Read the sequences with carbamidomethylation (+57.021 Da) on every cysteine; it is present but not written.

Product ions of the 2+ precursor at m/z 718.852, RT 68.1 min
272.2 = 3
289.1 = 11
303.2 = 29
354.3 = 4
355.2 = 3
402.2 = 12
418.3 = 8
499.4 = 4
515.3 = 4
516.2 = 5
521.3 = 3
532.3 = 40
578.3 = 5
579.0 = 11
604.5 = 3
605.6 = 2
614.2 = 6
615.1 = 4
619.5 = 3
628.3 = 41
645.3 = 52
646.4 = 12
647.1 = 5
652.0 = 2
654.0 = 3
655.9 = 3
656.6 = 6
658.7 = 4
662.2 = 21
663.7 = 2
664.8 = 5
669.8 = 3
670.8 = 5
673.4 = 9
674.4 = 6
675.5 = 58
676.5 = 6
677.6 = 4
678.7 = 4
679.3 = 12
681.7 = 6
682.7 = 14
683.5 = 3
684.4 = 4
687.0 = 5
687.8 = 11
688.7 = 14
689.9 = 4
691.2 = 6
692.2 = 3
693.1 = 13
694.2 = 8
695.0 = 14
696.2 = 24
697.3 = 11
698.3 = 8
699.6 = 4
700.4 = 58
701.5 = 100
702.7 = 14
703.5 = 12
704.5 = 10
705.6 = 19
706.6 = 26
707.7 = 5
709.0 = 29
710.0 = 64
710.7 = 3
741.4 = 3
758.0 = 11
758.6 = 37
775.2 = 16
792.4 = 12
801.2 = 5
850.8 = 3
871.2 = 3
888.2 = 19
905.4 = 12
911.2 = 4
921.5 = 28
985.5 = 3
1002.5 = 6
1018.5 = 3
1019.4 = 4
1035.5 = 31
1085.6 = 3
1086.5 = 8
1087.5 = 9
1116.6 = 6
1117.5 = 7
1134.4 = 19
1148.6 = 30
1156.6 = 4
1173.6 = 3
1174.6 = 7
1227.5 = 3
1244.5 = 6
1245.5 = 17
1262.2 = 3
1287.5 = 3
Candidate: CQLNYLLNDQR
Confidence: confident, 99%
Modified residues: only the fixed ones; Molecular formula: C60H97N19O20S; Theoretical neutral mass: 1435.6878 Da; Intensity explained: 43%; Cleavages seen: 8 of 10; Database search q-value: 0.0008; Protein match: Mitochondrial fusion and transport protein UGO1 (UGO1, Q03327); Residues: 425-435; Organism: Saccharomyces cerevisiae; Neutral mass: 1435.689 Da; Order taken from the database: C1-Q2, Q10-R11
Fragment matches: 303.2: y2 +QR | 418.3: y3 +D | 532.3: y4 +N | 645.3: y5 +L | 758.6: y6 +L | 921.5: y7 +Y | 1035.5: y8 +N | 1148.6: y9 +L | 289.1: b2 +CQ | 402.2: b3 +L | 516.2: b4 +N | 679.3: b5 +Y | 792.4: b6 +L | 905.4: b7 +L | 1019.4: b8 +N | 1134.4: b9 +D | 515.3: y4-NH3 | 628.3: y5-NH3 | 741.4: y6-NH3 | 1018.5: y8-NH3 | 272.2: b2-NH3 | 662.2: b5-NH3 | 1002.5: b8-NH3 | 1116.6: b9-H2O | 1117.5: b9-NH3 | 1244.5: b10-H2O | 1245.5: b10-NH3 | 710.0: p-H2O²⁺ | 646.4: y5 13C

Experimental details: Organism(s): Saccharomyces cerevisiae. Recorded for this sample: material: daughter cells; treatment: alpha-factor synchronization; time: one cell cycle after G1 release; fraction: fraction 8. Proteins were digested with trypsin. Which instrument? LTQ Orbitrap. Fragment m/z values are accurate only to about 0.5.